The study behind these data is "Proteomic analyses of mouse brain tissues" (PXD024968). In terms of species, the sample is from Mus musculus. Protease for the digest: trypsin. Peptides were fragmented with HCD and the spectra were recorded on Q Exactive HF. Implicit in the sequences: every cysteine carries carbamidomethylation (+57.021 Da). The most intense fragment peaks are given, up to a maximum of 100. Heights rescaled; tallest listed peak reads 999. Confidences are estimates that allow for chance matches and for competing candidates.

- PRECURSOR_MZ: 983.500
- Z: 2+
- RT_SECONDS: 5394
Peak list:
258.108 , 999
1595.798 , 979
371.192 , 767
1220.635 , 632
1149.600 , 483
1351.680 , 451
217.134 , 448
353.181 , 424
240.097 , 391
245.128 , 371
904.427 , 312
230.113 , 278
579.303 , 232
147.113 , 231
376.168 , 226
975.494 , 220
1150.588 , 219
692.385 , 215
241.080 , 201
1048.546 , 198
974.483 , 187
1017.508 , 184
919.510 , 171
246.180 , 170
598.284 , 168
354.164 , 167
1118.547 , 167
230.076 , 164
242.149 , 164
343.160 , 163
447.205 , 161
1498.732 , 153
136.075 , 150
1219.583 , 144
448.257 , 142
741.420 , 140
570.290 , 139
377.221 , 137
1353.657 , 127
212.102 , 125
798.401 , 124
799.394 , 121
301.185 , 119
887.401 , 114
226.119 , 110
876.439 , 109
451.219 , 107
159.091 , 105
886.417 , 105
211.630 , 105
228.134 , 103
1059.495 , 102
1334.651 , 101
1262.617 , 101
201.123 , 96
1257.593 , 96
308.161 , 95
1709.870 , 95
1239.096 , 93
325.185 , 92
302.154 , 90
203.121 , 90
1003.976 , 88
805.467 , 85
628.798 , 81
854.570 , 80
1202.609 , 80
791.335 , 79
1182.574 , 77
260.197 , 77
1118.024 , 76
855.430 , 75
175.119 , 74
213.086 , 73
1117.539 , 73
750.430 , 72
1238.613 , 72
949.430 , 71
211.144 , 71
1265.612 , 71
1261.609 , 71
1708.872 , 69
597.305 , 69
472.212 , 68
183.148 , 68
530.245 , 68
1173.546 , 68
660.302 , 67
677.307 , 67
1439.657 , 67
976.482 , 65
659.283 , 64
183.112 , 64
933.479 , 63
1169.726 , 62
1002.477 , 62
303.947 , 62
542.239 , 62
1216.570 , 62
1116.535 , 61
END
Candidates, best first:
- QELPFMATENIIMAMVK (0.99)
PTMs: none; Chemical formula: C87H144N20O25S3; Monoisotopic mass: 1964.9774 Da; Matched intensity: 61%; Backbone bonds with an ion: 15 of 16; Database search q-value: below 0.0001; Protein match: Adenylosuccinate lyase (Adsl, P54822); Position in protein: 375-391; Protein's organism: Mus musculus; Neutral mass: 1964.985 Da; Residues whose order the peaks leave open: Q1-E2
Fragment assignments: y1 147.113; LP-CO internal 183.148; LP internal 211.144; PF-CO internal 217.134; NI internal 228.134; a2 230.113; b2-H2O 240.097; b2-NH3 241.080; PF internal 245.128; y2 246.180; b2 258.108; AMV internal 302.154; b3-H2O 353.181; b3-NH3 354.164; b3 371.192; PFM internal 376.168; y3 377.221; PFMA internal 447.205; y4 448.257; b4-NH3 451.219; y5 579.303; b5-H2O 597.305; b5-NH3 598.284; y6 692.385; y14(2+) 798.401; y7 805.467; y8 919.510; p-H2O(2+) 974.483; y9 1048.546; y10 1149.600; y11 1220.635; y12-NH3 1334.651; y12 1351.680; y13 1498.732; y14 1595.798; y15 1708.872; y15+i 1709.870